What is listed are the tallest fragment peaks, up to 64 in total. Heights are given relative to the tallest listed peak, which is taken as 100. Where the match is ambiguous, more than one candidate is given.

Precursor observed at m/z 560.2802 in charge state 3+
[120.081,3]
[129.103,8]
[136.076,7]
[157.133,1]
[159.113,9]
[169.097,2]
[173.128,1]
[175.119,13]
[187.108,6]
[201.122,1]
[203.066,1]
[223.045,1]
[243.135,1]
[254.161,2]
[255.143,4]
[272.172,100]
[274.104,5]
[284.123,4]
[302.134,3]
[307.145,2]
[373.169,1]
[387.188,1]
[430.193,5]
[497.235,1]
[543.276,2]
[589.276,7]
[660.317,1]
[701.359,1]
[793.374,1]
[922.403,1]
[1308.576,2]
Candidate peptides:
- VSDAIESYIKADDPR (fairly high)
Modifications: none
Calculated mass: 1677.8210 Da
Matched intensity: 84%
Bonds covered: 6 of 14
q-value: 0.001
Protein match: Clathrin heavy chain (BJF96_g10103, A0A2J8E1J3)
Neutral mass: 1677.819 Da
Order not fixed by the main ion series: V1-S2, I5-I9, K10-D13
Explained peaks: 136.076 (immonium Y) | 159.113 (a2) | 169.097 (b2-18) | 175.119 (y1) | 187.108 (b2) | 203.066 (internal-SD) | 243.135 (internal-IE) | 254.161 (y2-18) | 255.143 (y2-17) | 272.172 (y2) | 274.104 (internal-SDA) | 284.123 (b3-18) | 302.134 (b3) | 373.169 (b4) | 387.188 (internal-SDAI) | 430.193 (internal-KADD) | 701.359 (y6)

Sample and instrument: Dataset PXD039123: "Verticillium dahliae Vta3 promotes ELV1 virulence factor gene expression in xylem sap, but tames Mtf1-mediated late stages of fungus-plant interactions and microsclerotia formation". The sample originates from Verticillium dahliae JR2. Conditions of this sample: strain: JR2; material: mycelium; medium: potato dextrose medium; time: 5 days growth; extract: GFP-Trap pull-down eluate. Proteolysis was carried out with trypsin. The peptides were measured on Q Exactive HF. Fragment m/z values are singly charged equivalents where a charge could be assigned, and as recorded otherwise.